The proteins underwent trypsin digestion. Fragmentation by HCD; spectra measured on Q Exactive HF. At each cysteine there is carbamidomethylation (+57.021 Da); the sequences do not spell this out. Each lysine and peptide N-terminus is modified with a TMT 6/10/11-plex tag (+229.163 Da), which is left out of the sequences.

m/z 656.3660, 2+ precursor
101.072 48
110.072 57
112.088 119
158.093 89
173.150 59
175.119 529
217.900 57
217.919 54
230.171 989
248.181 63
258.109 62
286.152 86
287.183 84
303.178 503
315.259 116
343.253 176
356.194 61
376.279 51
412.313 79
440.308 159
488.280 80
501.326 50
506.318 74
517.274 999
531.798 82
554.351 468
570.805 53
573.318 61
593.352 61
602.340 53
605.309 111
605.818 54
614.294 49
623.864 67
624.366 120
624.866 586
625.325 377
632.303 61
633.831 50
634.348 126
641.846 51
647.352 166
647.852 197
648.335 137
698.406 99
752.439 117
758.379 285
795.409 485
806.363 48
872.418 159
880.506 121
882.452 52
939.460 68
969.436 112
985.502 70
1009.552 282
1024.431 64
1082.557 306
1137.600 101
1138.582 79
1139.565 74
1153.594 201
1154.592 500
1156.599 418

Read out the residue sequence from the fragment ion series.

The precursor's neutral mass is 1310.717 Da, given m/z 656.3660 and charge 2+.

y-ion ladder, read starting at the C-terminus, from H2O plus a proton (19.018):
y1 175.119: +156.101 = R
y2 303.178: +128.059 = Q
y(n) 758.379: +455.201 = a stretch of undetermined residues
y(n) 872.418: +114.039 = N
y(n) 985.502: +113.084 = L/I
Delta mass, final y ion to intact peptide (MH+): 326.22 = P with the terminal +229.16

b ions: N-terminus first, starting mass one proton (1.007):
b2 440.308: +439.301 = maybe L/I + P, after taking off the terminal +229.16; order not shown
b3 554.351: +114.043 = N
b5 752.439: +198.088 = maybe P + T; order not shown
b6 880.506: +128.067 = Q
b7 1009.552: +129.046 = E
b8 1137.600: +128.048 = Q
Beyond the last b ion, up to the whole peptide (MH+, less water): 156.11 = R

That gives PLN[gap 198.088]QEQR; these steps do not settle the rest. Mass does not tell L from I, so L stands for either.

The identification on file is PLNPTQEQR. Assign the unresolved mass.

The gap of 198.088 is PT, calculated 198.100.
The whole peptide comes to 1310.715 Da, against 1310.717 measured.

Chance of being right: 0.99
Matched peaks: 175.119 -> y1, 303.178 -> y2, 758.379 -> y6, 872.418 -> y7, 985.502 -> y8, 440.308 -> b2, 554.351 -> b3, 752.439 -> b5, 880.506 -> b6, 1009.552 -> b7, 1137.600 -> b8, 158.093 -> y1-NH3, 286.152 -> y2-NH3, 412.313 -> a2, 647.352 -> precursor-H2O^2, 647.852 -> precursor-NH3^2, 101.072 -> imm Q, 112.088 -> imm R-NH3, 230.171 -> intact tag